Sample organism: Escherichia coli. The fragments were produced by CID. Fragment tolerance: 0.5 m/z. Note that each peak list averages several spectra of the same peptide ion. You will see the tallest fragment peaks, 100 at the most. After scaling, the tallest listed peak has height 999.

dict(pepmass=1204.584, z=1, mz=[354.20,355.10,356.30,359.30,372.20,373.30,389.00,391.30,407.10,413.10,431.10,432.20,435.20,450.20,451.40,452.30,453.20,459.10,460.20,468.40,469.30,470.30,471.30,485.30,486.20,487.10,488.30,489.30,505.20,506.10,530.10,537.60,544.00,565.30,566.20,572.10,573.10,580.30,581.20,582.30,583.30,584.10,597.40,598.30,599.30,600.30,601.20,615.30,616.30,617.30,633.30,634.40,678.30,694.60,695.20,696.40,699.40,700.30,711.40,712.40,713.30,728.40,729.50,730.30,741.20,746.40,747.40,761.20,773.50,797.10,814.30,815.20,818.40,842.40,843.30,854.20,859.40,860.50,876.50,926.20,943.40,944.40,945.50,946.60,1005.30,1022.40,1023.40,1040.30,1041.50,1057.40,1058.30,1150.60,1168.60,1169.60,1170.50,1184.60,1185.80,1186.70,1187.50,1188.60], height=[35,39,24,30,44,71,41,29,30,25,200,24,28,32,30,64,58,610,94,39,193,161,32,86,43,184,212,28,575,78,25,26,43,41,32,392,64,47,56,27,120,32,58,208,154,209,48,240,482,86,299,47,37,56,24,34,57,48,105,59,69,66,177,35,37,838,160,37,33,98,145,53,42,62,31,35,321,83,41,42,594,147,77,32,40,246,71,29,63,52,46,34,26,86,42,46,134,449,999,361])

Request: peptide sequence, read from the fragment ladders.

The precursor at m/z 1204.584 with charge 1+ has a neutral mass of 1203.577 Da.

Beginning at water plus a proton (19.018), read the y ions from the C-terminus:
y? 505.20: +486.18 = an unread stretch
y? 633.30: +128.10 = K/Q
y? 746.40: +113.10 = L/I
y? 859.40: +113.00 = L/I
y? 1022.40: +163.00 = Y
The last y ion falls 182.18 short of MH+, which corresponds to an unread stretch

Stepping through the b ions from the N-terminus, beginning from a proton (1.007):
b? 459.10: +458.09 = an unread stretch
b? 572.10: +113.00 = L/I
b? 814.30: +242.20 = a gap that could be E + L/I, or K/Q + N
b? 943.40: +129.10 = E
The whole peptide (MH+ - H2O) lies 243.17 above the last b ion, matching a gap that could be D + K/Q, or E + N, or G + W, or R + S

Across the two ladders, b 814.30 to the complement of y 505.20: 113.91 = N

Combined: [gap 182.18]YLL(K/Q)NE[gap 243.17]. These steps give only the mass of each gap. Any L could be I.

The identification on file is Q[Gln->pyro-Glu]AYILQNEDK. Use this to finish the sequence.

Gap 182.18 -> Q[Gln->pyro-Glu]A (182.069)
Gap 243.17 -> DK (243.122)
The peptide's calculated mass is 1203.577 Da.

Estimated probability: 99%
Assignments: 459.10 is b4 | 460.20 is b4 13C | 487.10 is y4-18 | 505.20 is y4 | 506.10 is y4 13C | 572.10 is b5 | 573.10 is b5 13C | 615.30 is y5-18 | 616.30 is y5-17 | 617.30 is y5-17 13C | 633.30 is y5 | 634.40 is y5 13C | 746.40 is y6 | 747.40 is y6 13C | 814.30 is b7 | 815.20 is b7 13C | 859.40 is y7 | 860.50 is y7 13C | 943.40 is b8 | 944.40 is b8 13C | 1022.40 is y8 | 1023.40 is y8 13C | 1186.70 is parent-18 | 1187.50 is parent-17